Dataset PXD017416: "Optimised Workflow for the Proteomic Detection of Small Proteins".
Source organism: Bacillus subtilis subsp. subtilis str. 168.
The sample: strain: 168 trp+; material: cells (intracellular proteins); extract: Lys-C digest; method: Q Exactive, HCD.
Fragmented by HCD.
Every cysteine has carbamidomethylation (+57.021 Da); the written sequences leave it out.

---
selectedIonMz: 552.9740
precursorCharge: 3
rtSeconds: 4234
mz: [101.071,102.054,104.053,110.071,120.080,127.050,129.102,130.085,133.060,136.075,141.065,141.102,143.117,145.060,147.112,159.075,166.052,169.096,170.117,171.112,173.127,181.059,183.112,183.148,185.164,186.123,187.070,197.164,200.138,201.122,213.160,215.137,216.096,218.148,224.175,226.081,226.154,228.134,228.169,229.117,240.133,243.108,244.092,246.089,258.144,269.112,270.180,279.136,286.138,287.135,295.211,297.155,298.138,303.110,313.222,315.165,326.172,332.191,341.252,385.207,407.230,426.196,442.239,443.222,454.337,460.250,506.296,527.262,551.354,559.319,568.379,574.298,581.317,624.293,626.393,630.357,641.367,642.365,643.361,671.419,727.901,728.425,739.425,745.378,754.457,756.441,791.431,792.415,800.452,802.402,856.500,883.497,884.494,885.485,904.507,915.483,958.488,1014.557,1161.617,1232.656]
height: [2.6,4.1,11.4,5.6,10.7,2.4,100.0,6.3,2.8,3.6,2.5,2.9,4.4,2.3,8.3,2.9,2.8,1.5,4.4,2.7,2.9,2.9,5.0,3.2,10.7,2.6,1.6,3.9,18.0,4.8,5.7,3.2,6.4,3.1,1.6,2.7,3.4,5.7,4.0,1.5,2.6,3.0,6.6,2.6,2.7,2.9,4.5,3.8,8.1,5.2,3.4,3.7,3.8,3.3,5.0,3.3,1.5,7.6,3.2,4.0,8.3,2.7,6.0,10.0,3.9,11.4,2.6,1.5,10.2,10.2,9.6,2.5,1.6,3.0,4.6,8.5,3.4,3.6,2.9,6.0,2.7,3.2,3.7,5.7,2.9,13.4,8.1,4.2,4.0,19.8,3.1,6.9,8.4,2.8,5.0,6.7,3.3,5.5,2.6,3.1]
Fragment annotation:
- y1 +K, 147.112
- y2 +A, 218.148
- y3 +N, 332.191
- y4 +Q, 460.250
- y5 +V, 559.319
- y6 +A, 630.357
- y7 +D, 745.378
- y8 +G, 802.402
- y10 +GV, 958.488
- b3 +KIV, 341.252
- b4 +I, 454.337
- b5 +N, 568.379
- b7 +MG, 756.441
- y1-H2O, 129.102
- y1-NH3, 130.085
- y2-H2O, 200.138
- y2-NH3, 201.122
- y3-NH3, 315.165
- y4-NH3, 443.222
- y9-H2O(2+), 442.239
- b2-H2O, 224.175
- b5-NH3, 551.354
- internal GDA, 244.092
- internal DAV, 286.138
- internal NMG, 303.110
- Imm-Q, 101.071
- Imm-M, 104.053
Peptide: KIVINMGVGDAVQNAK
Probability correct: 0.99
Modifications: none | Calculated mass: 1655.9029 Da | Error: -1.6 ppm | Share of listed intensity explained: 51% | Bonds covered: 13 of 15 | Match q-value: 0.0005 | Precursor neutral mass: 1655.900 Da | Specificity: one end was not made by the enzyme